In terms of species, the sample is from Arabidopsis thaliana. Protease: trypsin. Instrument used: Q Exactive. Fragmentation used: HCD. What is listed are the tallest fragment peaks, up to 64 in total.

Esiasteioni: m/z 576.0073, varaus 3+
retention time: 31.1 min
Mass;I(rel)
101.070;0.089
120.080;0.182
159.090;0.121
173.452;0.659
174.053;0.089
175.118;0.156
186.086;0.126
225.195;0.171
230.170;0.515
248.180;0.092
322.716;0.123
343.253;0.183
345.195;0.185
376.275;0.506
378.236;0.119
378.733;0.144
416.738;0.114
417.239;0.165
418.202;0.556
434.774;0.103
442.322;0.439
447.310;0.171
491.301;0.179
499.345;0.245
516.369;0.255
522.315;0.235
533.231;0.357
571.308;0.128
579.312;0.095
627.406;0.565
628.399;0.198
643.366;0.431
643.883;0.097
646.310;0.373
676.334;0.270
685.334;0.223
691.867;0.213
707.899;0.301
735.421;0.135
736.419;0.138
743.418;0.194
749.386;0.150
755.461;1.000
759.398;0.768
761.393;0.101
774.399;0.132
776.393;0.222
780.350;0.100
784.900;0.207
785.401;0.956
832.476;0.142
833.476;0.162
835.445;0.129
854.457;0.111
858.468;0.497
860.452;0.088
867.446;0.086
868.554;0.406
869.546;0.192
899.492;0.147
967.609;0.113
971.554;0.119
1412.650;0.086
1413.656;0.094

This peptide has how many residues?
14 amino acid residues.

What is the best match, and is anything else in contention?
[TMT6plex]-LVGQQLVLLDGGER (very high)

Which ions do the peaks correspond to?
y1+ +R (175.118) | y4+ +GGE (418.202) | y5+ +D (533.231) | y6+ +L (646.310) | y7+ +L (759.398) | y8+ +V (858.468) | y9+ +L (971.554) | b1+ +[TMT6plex]-L (343.253) | b2+ +V (442.322) | b3+ +G (499.345) | b4+ +Q (627.406) | b5+ +Q (755.461) | b6+ +L (868.554) | b7+ +V (967.609) | imm(Q) (101.070) | whole tag (230.170)

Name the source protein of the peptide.
NDR1/HIN1-like protein 3 (NHL3, Q9FNH6), residues 153 to 166 (other genes whose proteins hold it: 1).

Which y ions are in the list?
y1, y4, y5, y6, y7, y8 and y9.